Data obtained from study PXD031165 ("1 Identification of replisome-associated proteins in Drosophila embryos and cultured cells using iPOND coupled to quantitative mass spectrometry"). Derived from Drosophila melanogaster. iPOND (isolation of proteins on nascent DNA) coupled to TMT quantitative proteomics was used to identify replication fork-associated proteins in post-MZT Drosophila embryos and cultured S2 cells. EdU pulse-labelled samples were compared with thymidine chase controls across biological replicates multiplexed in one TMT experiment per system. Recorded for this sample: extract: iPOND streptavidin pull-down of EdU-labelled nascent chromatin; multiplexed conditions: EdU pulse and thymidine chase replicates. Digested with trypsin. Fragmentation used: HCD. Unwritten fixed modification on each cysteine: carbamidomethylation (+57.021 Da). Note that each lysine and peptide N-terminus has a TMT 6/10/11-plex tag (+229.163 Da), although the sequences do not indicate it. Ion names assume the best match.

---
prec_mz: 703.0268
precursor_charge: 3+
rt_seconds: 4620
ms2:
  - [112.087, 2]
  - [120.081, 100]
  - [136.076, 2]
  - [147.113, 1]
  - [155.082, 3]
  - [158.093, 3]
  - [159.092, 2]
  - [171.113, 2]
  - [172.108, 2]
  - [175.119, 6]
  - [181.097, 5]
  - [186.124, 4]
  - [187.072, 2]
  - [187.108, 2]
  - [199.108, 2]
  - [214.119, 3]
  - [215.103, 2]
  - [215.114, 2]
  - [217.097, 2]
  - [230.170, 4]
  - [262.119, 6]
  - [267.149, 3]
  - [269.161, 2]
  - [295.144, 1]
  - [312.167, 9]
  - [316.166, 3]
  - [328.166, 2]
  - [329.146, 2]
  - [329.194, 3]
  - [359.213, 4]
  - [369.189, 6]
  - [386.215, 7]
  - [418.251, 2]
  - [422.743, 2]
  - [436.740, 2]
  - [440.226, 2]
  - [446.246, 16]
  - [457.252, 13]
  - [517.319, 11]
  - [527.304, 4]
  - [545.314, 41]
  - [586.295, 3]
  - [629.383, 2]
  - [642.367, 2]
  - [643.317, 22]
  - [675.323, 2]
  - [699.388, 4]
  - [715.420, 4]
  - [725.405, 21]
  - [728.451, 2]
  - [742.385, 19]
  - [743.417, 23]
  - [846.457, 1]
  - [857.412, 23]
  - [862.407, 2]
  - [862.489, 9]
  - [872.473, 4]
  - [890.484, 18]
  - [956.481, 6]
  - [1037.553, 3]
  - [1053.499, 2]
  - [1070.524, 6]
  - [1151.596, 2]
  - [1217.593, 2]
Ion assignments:
mz,ion
175.119,y1 +R
329.194,y3 +PG
386.215,y4 +G
457.252,y5 +A
586.295,y6 +E
643.317,y7 +G
742.385,y8 +V
857.412,y9 +D
956.481,y10 +V
1070.524,y11 +N
1217.593,y12 +F
359.213,b1 +E
446.246,b2 +S
545.314,b3 +V
642.367,b4 +P
743.417,b5 +T
890.484,b6 +F
1037.553,b7 +F
1151.596,b8 +N
158.093,y1-NH3
215.114,y2-NH3
312.167,y3-NH3
369.189,y4-NH3
440.226,y5-NH3
1053.499,y11-NH3
527.304,b3-H2O
725.405,b5-H2O
872.473,b6-H2O
418.251,a2
517.319,a3
715.420,a5
862.489,a6
155.082,int GP
171.113,int PT-CO
181.097,int PT-H2O
186.124,int NV-CO
187.072,int GE
187.108,int SV
199.108,int PT
214.119,int NV
215.103,int VD
262.119,int FN
267.149,int FF-CO
295.144,int FF
329.146,int NVD
112.087,immonium R-NH3
120.081,immonium F
230.170,cleaved tag
Proposed peptides:
- ESVPTFFNVDVGEAGPGR | near certain, 99%
PTMs: only the fixed ones; Chemical formula: C91[13C]4H144N23[15N]O30; Precursor mass error: +0.0 ppm; Bonds covered: 16 of 17; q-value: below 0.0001; Source protein: Filamin-A (cher, Q9VEN1); Residues: 1045-1062; Order taken from the database: P16-G17